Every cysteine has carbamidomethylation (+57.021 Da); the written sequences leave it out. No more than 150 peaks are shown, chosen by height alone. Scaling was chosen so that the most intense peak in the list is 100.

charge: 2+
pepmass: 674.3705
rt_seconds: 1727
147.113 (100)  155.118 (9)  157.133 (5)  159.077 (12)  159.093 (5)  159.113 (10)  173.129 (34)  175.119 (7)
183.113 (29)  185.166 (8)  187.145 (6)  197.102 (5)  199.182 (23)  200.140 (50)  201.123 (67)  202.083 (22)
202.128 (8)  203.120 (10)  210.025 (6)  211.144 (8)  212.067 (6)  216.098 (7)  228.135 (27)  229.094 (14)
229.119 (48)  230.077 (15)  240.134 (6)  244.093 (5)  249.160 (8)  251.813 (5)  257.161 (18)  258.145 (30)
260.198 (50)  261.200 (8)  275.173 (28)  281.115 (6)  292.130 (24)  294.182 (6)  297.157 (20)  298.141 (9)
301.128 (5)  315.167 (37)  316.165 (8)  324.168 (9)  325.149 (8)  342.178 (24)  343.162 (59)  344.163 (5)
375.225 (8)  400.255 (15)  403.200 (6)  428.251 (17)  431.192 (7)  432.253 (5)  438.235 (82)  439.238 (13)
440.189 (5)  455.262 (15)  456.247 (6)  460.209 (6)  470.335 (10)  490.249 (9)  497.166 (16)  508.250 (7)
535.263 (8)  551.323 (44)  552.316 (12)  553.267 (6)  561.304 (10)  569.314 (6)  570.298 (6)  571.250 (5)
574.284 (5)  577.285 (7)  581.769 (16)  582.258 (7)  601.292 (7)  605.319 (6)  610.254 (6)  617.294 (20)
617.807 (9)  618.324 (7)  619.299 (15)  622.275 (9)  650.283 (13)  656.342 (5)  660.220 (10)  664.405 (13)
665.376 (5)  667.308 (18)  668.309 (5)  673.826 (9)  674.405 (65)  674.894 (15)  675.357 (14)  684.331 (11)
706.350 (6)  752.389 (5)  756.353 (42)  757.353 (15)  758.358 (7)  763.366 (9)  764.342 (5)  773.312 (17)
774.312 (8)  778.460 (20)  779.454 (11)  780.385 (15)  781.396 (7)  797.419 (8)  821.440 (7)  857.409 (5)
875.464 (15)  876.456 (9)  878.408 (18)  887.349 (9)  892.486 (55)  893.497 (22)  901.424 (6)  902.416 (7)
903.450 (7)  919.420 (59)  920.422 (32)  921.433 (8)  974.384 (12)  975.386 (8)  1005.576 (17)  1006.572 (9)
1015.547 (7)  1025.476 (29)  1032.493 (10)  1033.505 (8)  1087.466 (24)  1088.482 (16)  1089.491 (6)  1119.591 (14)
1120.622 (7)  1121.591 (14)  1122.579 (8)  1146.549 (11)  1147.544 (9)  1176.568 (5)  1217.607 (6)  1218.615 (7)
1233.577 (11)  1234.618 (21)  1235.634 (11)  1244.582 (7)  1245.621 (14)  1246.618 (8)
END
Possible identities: {"LDNLNNIIYQK": 0.99}
Precursor error: +5.2 ppm
Intensity explained: 36%
Backbone bonds with an ion: 8 of 10
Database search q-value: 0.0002
Precursor neutral mass: 1346.726 Da
Order not shown by the fragments: L1-D2
Fragment assignments: 147.11 -> y_1 | 201.12 -> a_2 | 202.13 -> a_2 13C | 229.12 -> b_2 | 257.16 -> y_2-H2O | 258.15 -> y_2-NH3 | 275.17 -> y_2 | 315.17 -> a_3 | 325.15 -> b_3-H2O | 342.18 -> int. NLN | 343.16 -> b_3 | 344.16 -> b_3 13C | 428.25 -> a_4 | 438.24 -> y_3 | 439.24 -> y_3 13C | 455.26 -> int. LNNI | 456.25 -> b_4 | 551.32 -> y_4 | 553.27 -> b_5-NH3 | 656.34 -> a_6 | 664.41 -> y_5 | 667.31 -> b_6-NH3 | 668.31 -> b_6-NH3 13C | 684.33 -> b_6 | 780.39 -> b_7-NH3 | 797.42 -> b_7 | 875.46 -> y_7-NH3 | 892.49 -> y_7 | 893.50 -> y_7 13C | 1005.58 -> y_8 | 1006.57 -> y_8 13C | 1217.61 -> y_10-NH3 | 1218.62 -> y_10-NH3 13C

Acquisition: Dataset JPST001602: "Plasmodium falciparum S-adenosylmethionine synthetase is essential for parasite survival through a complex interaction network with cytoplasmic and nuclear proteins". Conditions of this sample: organism: Plasmodium falciparum; strain: NF54; extract: streptavidin pull-down of biotinylated proteins; method: nanoLC-MS/MS Orbitrap Exploris 480 DDA positive mode. Protein digestion was performed with trypsin. For these spectra the fragmentation method was HCD.